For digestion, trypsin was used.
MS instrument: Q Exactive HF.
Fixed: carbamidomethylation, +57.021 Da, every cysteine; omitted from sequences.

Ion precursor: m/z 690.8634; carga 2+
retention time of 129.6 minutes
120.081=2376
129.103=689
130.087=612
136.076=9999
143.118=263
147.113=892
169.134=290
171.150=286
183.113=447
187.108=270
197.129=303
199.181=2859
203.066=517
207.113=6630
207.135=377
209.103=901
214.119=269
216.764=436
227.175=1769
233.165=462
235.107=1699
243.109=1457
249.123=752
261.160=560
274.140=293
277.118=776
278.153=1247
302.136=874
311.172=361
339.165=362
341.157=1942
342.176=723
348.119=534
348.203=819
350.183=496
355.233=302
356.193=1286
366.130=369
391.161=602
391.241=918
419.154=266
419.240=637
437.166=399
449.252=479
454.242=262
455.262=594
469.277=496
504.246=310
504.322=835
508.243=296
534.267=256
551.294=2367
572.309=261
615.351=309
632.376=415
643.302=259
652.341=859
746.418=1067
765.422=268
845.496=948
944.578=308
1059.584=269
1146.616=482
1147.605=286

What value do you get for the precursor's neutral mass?
Computed: 1379.712 Da. Method: (m/z − 1.00728) × 2.

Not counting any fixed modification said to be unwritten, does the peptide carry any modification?
The answer is no.

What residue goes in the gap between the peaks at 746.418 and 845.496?
Spacing 99.078 -> valine (V), residue mass 99.068.

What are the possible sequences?
AYSDVVNQLLMK (0.99)

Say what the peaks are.
y1-H2O (129.103), y1-NH3 (130.087), imm. Y (136.076), y1 (147.113), internal-LL-CO (199.181), internal-SD (203.066), a2 (207.113), internal-VN (214.119), internal-LL (227.175), b2 (235.107), internal-NQ (243.109), y2 (278.153), internal-SDV (302.136), internal-VNQ (342.176), internal-YSD-H2O (348.119), internal-QLL (355.233), internal-NQL (356.193), internal-YSD (366.130), y3 (391.241), b4-H2O (419.154), b4 (437.166), internal-VNQL (455.262), internal-NQLL (469.277), y4 (504.322), y5-NH3 (615.351), y5 (632.376), y6 (746.418), y7 (845.496), y9 (1059.584), y10 (1146.616)

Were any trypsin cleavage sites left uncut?
No, none.

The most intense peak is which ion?
Peak at m/z 136.076, assigned imm. Y: the immonium ion of tyrosine.

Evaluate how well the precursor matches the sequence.
Calculation gives m/z 690.8632, hence an error of +0.3 ppm.

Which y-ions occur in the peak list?
y1, y2, y3, y4, y5, y6, y7, y9 and y10.